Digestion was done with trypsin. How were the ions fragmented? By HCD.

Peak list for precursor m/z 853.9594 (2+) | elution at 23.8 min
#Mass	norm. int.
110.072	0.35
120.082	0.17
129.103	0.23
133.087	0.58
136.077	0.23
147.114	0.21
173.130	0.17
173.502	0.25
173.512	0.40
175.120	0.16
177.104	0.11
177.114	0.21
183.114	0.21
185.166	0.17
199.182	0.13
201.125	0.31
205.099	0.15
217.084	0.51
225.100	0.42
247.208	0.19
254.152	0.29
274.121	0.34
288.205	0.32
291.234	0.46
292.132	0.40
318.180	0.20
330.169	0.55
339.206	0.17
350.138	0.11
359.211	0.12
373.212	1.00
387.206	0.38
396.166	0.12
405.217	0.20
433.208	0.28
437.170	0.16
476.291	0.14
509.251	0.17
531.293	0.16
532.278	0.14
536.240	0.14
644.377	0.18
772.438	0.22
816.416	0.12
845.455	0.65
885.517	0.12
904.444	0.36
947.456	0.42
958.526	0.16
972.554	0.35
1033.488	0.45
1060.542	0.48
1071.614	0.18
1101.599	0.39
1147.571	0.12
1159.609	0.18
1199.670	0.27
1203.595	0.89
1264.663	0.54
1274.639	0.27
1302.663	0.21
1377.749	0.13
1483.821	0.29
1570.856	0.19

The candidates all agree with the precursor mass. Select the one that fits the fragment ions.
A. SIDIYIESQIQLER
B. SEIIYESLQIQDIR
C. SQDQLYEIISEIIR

The peptide is SEIIYESLQIQDIR (B).

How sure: very strong, 99%
Annotated peaks:
136.077	imm. Y
175.120	y1
217.084	b2
288.205	y2
330.169	b3
531.293	y4
644.377	y5
772.438	y6
885.517	y7
972.554	y8
1101.599	y9
1264.663	y10
1377.749	y11
Likely also present: ISAYDVIMENSIPEK [z=2] - y1 147.114, b2 201.125, y3 373.212, y7 816.416, y8 947.456, y9 1060.542, y10 1159.609, y11 1274.639